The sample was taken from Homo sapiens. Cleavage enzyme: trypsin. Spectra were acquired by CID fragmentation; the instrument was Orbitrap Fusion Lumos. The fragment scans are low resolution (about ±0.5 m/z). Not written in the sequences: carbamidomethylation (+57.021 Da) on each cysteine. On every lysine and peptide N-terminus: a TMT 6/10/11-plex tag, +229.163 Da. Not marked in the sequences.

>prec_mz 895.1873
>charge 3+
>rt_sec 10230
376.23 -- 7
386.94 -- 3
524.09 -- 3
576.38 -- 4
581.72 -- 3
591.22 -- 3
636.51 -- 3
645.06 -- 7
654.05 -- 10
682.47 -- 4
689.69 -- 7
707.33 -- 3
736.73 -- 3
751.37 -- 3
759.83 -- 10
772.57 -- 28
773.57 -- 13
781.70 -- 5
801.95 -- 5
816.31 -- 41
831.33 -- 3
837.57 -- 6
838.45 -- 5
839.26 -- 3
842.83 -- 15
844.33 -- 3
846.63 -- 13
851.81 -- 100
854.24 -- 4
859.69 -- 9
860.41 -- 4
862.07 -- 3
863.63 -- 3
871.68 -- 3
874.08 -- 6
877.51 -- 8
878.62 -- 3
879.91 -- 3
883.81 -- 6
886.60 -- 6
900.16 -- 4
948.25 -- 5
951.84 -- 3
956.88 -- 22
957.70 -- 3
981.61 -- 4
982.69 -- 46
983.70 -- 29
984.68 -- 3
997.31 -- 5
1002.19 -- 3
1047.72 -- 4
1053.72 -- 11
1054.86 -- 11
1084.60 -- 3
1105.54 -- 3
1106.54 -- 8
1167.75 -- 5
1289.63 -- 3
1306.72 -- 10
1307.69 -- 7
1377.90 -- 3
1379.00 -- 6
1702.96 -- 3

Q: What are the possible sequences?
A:
1. LLPEVHEDGSPNLAPIPVTVK [high]

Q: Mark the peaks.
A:
y1: 376.23
y5^2: 386.94
y3: 576.38
b10^2: 654.05
b4: 682.47
y11^2: 689.69
b12^2: 759.83
y5: 772.57
y5 isotope: 773.57
b13^2: 816.31
b14-H2O^2 or b14-NH3^2: 842.83
b14^2: 851.81
b15^2: 900.16
b16^2: 956.88
y7: 982.69
y7 isotope: 983.70
b7: 1047.72
y8: 1053.72
b18^2: 1054.86
b10: 1306.72
b10 isotope: 1307.69
y11: 1377.90

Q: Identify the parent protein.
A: Nuclear factor of activated T-cells, cytoplasmic 1 (NFATC1, O95644), residues 894 to 914.

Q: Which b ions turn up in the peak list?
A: b4, b7, b10, b12, b13, b14, b15, b16 and b18.